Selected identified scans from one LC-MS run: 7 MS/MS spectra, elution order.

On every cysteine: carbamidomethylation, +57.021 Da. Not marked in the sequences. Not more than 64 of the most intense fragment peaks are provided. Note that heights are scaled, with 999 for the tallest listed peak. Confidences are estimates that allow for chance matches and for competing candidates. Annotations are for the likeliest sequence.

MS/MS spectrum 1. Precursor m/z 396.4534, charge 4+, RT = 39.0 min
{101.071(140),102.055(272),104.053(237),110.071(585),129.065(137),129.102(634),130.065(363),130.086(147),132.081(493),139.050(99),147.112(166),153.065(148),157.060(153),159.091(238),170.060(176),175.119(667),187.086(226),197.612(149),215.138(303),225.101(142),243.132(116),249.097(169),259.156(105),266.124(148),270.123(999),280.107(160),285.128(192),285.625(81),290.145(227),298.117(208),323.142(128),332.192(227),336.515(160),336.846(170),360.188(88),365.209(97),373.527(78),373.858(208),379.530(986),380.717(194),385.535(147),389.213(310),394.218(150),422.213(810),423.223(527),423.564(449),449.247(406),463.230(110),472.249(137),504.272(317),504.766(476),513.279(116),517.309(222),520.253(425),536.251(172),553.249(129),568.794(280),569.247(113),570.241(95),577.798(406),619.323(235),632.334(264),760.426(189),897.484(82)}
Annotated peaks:
- 101.071: imm(Q)
- 102.055: a1
- 110.071: imm(H)
- 159.091: imm(W)
- 175.119: y1
- 259.156: y4 2+
- 290.145: y2
- 298.117: b2-H2O
- 380.717: y6 2+
- 385.535: y9 3+
- 389.213: y3
- 394.218: int(QHK)
- 423.223: y10 3+
- 449.247: y7 2+
- 504.272: y8-H2O 2+
- 504.766: y8-NH3 2+
- 513.279: y8 2+
- 517.309: y4
- 568.794: y9-H2O 2+
- 577.798: y9 2+
- 632.334: y5
- 760.426: y6
- 897.484: y7
Peptide: EWLEQHKDKVDR
Conf.: high, 99%
Lower-ranked matches: n/a

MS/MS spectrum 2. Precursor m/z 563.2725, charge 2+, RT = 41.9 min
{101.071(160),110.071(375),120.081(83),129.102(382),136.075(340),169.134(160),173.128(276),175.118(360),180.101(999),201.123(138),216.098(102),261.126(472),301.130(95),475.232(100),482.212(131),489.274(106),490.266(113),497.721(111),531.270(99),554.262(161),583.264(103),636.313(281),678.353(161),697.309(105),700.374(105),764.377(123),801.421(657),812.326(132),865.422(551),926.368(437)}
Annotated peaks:
- 101.071: imm(Q)
- 261.126: b2
- 489.274: y4
- 497.721: b8 2+
- 531.270: prec-CH4SO 2+
- 554.262: prec-H2O 2+
- 636.313: y5
- 700.374: y6-CH4SO
- 764.377: y6
- 801.421: y7-CH4SO
- 865.422: y7
Peptide: LM[+15.9949]TQM[+15.9949]NSRL
Conf.: high, 99%
Lower-ranked matches: n/a

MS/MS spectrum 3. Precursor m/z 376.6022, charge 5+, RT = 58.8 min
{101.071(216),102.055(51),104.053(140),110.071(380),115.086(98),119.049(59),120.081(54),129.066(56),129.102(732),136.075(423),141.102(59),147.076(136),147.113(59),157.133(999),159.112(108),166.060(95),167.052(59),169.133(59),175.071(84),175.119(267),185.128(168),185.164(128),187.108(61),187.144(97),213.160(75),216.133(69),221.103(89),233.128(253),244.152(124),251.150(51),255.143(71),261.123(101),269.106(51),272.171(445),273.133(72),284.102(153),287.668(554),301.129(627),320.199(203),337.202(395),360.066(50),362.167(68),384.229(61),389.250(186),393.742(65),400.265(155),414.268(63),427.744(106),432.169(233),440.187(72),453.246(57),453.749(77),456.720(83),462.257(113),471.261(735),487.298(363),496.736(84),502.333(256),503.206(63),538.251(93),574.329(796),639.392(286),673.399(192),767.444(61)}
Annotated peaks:
- 104.053: imm(M)
- 110.071: imm(H)
- 136.075: imm(Y)
- 147.076: int(SS-CO)
- 159.112: int(VS-CO)
- 175.071: int(SS)
- 175.119: y1
- 185.164: int(IV-CO)
- 187.108: int(VS)
- 213.160: int(IV)
- 216.133: int(SK)
- 233.128: int(PY-CO)
- 244.152: y4 2+
- 255.143: y2-NH3
- 261.123: int(PY)
- 269.106: int(HM)
- 272.171: y2
- 273.133: a2
- 287.668: y5 2+
- 301.129: b2
- 337.202: y6 2+
- 393.742: y7 2+
- 400.265: y3
- 432.169: b3
- 487.298: y4
- 496.736: b8 2+
- 503.206: b4
- 538.251: b9-H2O 2+
- 574.329: y5
- 673.399: y6
Peptide: YHMATKPYTIVSSKPR
Conf.: high, 99%
Lower-ranked matches: n/a

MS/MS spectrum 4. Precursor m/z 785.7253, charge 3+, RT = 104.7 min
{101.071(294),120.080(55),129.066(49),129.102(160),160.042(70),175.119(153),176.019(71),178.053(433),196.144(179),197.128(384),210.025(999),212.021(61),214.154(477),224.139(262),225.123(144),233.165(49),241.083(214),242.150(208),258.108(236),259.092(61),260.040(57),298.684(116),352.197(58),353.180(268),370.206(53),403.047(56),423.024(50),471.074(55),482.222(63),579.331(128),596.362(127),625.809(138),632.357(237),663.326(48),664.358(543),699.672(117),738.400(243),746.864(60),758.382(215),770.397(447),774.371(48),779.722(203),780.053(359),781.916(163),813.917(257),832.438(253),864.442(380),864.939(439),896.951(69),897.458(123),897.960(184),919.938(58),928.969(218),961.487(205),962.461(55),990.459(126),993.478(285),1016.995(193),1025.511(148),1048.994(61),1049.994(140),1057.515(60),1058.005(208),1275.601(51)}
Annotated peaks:
- 101.071: a1
- 175.119: y1
- 214.154: a2
- 224.139: b2-H2O
- 225.123: b2-NH3
- 241.083: int(EE-H2O)
- 242.150: b2
- 258.108: int(QE)
- 259.092: int(EE)
- 298.684: y5 2+
- 352.197: b3-H2O
- 353.180: b3-NH3
- 370.206: b3
- 482.222: b4-NH3
- 579.331: y5-NH3
- 596.362: y5
- 632.357: y12-CH4SO 2+
- 664.358: y12 2+
- 738.400: y14-CH4SO 2+
- 770.397: y14 2+
- 779.722: prec-H2O 3+
- 780.053: prec-NH3 3+
- 781.916: y15-CH4SO 2+
- 813.917: y15 2+
- 832.438: y16-CH4SO 2+
- 864.442: y16 2+
- 864.939: y16 2+ iso1
- 928.969: y17 2+
- 961.487: y18-CH4SO 2+
- 993.478: y18 2+
- 1025.511: y19-CH4SO 2+
- 1048.994: y19-NH3 2+
- 1057.515: y19 2+
Peptide: QLQEETSPDGIM[+15.9949]TEALPPARR
Conf.: fairly high, 90%
Lower-ranked matches: n/a

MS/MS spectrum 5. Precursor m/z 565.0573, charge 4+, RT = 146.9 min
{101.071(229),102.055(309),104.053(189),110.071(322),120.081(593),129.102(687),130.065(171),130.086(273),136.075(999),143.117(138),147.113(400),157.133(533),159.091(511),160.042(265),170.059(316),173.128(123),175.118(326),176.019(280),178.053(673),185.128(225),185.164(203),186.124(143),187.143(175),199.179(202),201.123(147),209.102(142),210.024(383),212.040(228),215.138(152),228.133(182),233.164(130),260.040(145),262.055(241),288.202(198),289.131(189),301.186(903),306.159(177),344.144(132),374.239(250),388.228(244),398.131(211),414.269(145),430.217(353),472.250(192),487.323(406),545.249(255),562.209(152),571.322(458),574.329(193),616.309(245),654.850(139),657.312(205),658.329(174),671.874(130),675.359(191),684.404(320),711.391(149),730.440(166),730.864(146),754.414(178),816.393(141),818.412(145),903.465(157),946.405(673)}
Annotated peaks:
- 102.055: imm(E)
- 104.053: imm(M)
- 110.071: imm(H)
- 120.081: imm(F)
- 175.118: y1
- 388.228: y3
- 472.250: b4
- 571.322: b5
- 574.329: y5
- 654.850: b12-H2O 2+
- 684.404: b6
- 711.391: b13-H2O 2+
- 730.864: y13 2+
- 754.414: y7-CH4SO
- 818.412: y7
Peptide: RSEVVILFSAHSLPM[+15.9949]SVVNR
Conf.: fairly high, 90%
Lower-ranked matches: n/a

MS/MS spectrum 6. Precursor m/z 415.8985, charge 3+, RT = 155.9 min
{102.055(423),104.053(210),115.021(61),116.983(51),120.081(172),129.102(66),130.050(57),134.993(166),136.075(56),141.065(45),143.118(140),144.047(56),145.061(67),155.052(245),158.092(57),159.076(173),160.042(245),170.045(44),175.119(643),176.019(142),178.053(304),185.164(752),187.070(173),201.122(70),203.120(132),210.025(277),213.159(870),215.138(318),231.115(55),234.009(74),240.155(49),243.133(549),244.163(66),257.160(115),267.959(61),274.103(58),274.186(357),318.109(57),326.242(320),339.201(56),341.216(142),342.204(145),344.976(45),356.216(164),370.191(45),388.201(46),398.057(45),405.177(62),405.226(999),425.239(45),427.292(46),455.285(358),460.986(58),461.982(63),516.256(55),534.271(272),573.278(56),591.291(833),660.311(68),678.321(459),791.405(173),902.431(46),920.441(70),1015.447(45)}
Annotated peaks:
- 102.055: imm(E)
- 104.053: imm(M)
- 145.061: int(SG)
- 158.092: y1-NH3
- 159.076: int(GE-CO)
- 175.119: y1
- 185.164: a2
- 187.070: int(GE)
- 201.122: int(LS)
- 203.120: y3 2+
- 213.159: b2
- 215.138: int(LE-CO)
- 231.115: int(MV)
- 243.133: int(LE)
- 257.160: y2-NH3
- 274.103: int(SGE)
- 274.186: y2
- 318.109: int(GEM)
- 326.242: b3
- 342.204: int(VLE)
- 356.216: int(LEL)
- 388.201: y3-NH3
- 405.226: y3
- 427.292: a4
- 455.285: b4
- 516.256: y4-H2O
- 534.271: y4
- 573.278: y5-H2O
- 591.291: y5
- 660.311: y6-H2O
- 678.321: y6
- 791.405: y7
- 902.431: y8-H2O
- 920.441: y8
Peptide: LVLELSGEMVR
Conf.: high, 99%
Lower-ranked matches: n/a

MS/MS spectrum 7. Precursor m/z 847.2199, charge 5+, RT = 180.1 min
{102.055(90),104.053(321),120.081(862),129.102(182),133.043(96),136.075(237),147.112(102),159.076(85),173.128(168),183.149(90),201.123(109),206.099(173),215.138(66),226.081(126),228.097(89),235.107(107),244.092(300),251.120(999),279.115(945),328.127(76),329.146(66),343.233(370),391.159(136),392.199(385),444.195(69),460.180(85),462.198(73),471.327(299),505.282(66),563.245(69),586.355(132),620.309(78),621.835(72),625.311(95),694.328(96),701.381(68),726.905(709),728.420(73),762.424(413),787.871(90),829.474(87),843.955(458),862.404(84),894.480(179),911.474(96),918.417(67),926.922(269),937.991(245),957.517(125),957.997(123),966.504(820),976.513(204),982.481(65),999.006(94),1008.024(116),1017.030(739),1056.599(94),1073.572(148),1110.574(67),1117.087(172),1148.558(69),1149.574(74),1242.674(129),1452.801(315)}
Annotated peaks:
- 102.055: imm(E)
- 104.053: imm(M)
- 120.081: imm(F)
- 129.102: y1-H2O
- 133.043: imm(C(cam))
- 136.075: imm(Y)
- 147.112: y1
- 159.076: int(TG)
- 173.128: int(SL-CO)
- 201.123: int(SL)
- 215.138: int(IT)
- 226.081: int(NE-H2O)
- 235.107: int(FS)
- 244.092: int(NE)
- 251.120: a2
- 279.115: b2
- 343.233: y3
- 391.159: int(NEF)
- 392.199: b3
- 462.198: int(TCSL)
- 471.327: y4
- 505.282: b4
- 586.355: y5
- 620.309: b5
- 621.835: y11 2+
- 625.311: b11 2+
- 701.381: y6
- 726.905: y13 2+
- 762.424: y14 2+
- 829.474: y7
- 843.955: y15 2+
- 862.404: b15 2+
- 894.480: y16 2+
- 918.417: b16-NH3 2+
- 926.922: b16 2+
- 937.991: y17 2+
- 957.997: y18-NH3 2+
- 966.504: y18 2+
- 976.513: b8
- 1008.024: y19-H2O 2+
- 1017.030: y19 2+
- 1056.599: y9
- 1073.572: y20 2+
- 1117.087: y21 2+
- 1148.558: b10
- 1242.674: y11
- 1452.801: y13
Peptide: MFILDKVEGDTCSLNEFSITGSTYAPIGEVQKDDKPVK
Conf.: high, 99%
Lower-ranked matches: n/a

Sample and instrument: Organisms in this study: Homo sapiens and Mus musculus. The protein sample was treated with trypsin for digestion. The measurements were made on Q Exactive.